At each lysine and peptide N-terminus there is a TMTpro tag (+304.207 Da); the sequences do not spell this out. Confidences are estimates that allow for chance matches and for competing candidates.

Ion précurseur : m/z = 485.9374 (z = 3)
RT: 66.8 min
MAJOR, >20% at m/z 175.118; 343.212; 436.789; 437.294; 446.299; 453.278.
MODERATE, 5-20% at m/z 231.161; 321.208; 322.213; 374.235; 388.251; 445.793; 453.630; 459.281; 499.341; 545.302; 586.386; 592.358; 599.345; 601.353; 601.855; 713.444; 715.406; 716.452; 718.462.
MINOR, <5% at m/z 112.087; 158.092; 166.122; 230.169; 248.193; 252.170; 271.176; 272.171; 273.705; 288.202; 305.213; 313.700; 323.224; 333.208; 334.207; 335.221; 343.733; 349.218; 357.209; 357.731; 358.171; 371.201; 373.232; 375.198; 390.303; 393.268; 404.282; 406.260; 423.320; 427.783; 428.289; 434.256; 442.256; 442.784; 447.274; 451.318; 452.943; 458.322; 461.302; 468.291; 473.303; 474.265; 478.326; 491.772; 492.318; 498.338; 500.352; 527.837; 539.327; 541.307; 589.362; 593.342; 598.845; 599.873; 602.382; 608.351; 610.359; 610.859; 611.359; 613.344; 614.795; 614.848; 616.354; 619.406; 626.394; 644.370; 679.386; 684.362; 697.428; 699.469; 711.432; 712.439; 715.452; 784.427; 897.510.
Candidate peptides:
  RIS(+79.97)AVAVAER | very high
Mods: phosphorylation on S3
Precursor mass error: -1.9 ppm
Share of listed intensity explained: 29%
Precursor neutral mass: 1454.790 Da
Fragment assignments:
R-NH3 immonium	112.09
y1-NH3	158.09
y1	175.12
b1 2+	231.16
cleaved tag	305.21
b3-H3PO4 2+	322.21
b4-H3PO4 2+	357.73
y3-NH3	358.17
b3 2+	371.20
y3	375.20
b6-H3PO4 2+	442.78
parent-H3PO4 3+	453.28
y4	474.27
b6 2+	491.77
b7-H3PO4 2+	492.32
b8-H3PO4 2+	527.84
b7 2+	541.31
y5	545.30
b9-H3PO4 2+	592.36
y6	644.37
y7	715.41
y8-H3PO4	784.43
y9-H3PO4	897.51

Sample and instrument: Conditions of this sample: fraction: 1. For digestion, trypsin was used. Precursor fragmentation: HCD.